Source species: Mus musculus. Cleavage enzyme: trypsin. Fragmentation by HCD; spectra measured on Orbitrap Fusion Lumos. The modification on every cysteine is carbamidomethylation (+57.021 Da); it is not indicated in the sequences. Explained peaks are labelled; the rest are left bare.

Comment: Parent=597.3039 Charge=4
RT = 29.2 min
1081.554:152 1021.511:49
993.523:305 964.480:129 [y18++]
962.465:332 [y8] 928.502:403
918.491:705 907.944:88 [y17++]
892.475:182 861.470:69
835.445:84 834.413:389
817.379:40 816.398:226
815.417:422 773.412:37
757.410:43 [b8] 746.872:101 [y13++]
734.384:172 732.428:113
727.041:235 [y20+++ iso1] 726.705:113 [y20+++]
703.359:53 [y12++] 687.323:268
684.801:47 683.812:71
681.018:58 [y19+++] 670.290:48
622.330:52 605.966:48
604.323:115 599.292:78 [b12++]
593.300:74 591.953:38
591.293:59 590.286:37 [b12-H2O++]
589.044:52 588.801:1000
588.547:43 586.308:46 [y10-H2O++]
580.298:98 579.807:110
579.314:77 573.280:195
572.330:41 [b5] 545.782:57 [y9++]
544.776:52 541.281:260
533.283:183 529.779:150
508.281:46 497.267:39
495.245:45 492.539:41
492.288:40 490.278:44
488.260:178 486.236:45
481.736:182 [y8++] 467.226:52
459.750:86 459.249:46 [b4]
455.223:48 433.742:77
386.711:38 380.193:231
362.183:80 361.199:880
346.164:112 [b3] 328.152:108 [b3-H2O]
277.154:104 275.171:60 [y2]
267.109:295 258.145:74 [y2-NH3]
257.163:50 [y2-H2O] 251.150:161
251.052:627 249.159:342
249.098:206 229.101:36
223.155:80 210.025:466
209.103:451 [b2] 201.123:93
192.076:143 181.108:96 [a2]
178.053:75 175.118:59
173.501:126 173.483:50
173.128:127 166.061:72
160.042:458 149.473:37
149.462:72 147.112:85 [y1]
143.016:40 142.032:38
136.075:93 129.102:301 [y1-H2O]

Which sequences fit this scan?
AHHLIGAGHSSEVKPMTQTEQK [99%]

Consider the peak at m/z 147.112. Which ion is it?
m/z 147.112 is identified as y1, representing the last residue (K), charge 1+.